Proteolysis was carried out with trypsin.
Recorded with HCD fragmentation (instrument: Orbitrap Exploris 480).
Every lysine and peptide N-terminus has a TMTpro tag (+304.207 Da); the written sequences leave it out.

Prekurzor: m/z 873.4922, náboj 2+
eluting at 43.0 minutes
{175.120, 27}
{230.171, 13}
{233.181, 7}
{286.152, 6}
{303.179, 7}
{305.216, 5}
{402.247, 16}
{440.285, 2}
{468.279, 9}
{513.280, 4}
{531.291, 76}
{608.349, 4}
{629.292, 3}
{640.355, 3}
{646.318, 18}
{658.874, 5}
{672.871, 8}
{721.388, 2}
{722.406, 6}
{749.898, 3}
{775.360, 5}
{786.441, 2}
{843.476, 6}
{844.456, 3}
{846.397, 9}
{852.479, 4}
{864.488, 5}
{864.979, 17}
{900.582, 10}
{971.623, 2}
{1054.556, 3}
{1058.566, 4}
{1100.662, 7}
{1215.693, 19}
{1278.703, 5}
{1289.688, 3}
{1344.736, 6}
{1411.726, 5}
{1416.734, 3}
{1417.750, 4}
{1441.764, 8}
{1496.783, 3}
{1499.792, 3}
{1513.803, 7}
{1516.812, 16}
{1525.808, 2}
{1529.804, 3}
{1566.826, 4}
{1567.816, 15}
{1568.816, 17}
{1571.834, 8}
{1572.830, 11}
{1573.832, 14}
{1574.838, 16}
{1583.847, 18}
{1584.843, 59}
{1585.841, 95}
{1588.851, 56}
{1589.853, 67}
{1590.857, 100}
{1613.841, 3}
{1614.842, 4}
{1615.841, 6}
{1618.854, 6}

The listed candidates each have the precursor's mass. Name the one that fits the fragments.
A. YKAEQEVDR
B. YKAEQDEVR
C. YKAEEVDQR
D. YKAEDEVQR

Choice D, YKAEDEVQR. Tally of matched b and y ions: 11 for A, 11 for B, 13 for C and 18 for D.

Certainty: 0.99
Assigned peaks: 531.291 [y4]; 175.120 [y1]; 1215.693 [b5]; 646.318 [y5]; 864.979 [prec-NH3++]; 402.247 [y3]; 900.582 [b2]; 468.279 [b1]; 846.397 [y7]; 672.871 [b6++]; 1100.662 [b4]; 303.179 [y2]; 1344.736 [b6]; 286.152 [y2-NH3]; 722.406 [b7++]; 305.216 [whole tag]; 775.360 [y6]; 864.488 [prec-H2O++]; 1278.703 [y8]; 513.280 [y4-H2O]; 608.349 [b5++]; 629.292 [y5-NH3]; 971.623 [b3]; 440.285 [a1]; 786.441 [b8++]